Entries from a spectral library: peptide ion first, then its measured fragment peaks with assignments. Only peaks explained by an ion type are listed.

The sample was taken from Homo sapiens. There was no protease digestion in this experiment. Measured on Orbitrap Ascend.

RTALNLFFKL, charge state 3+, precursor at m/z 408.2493
120.081=1.00 = F immonium | 260.198=0.25 = y2 | 329.194=0.47 = b3 | 414.280=0.10 = a4 | 442.278=0.45 = b4 | 528.327=0.09 = a5
554.334=0.22 = y4 | 556.321=0.83 = b5 | 641.413=0.15 = a6 | 652.378=0.18 = b6-NH3 | 669.405=0.15 = b6
ID confidence: 99%

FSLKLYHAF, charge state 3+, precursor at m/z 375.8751
110.071=0.07 = H immonium | 120.081=1.00 = F immonium | 166.086=0.07 = y1 | 207.113=0.05 = a2 | 209.104=0.05 = internal HA | 237.124=0.05 = y2
242.186=0.03 = internal LK | 301.130=0.10 = internal YH | 372.168=0.03 = internal YHA | 374.183=0.09 = y3 | 414.214=0.10 = internal LYH | 485.251=0.03 = internal LYHA
537.247=0.05 = y4 | 542.308=0.07 = internal KLYH | 650.330=0.10 = y5 | 761.398=0.05 = y6-NH3 | 778.426=0.23 = y6 | 891.506=0.03 = y7
978.540=0.08 = y8
ID confidence: 99%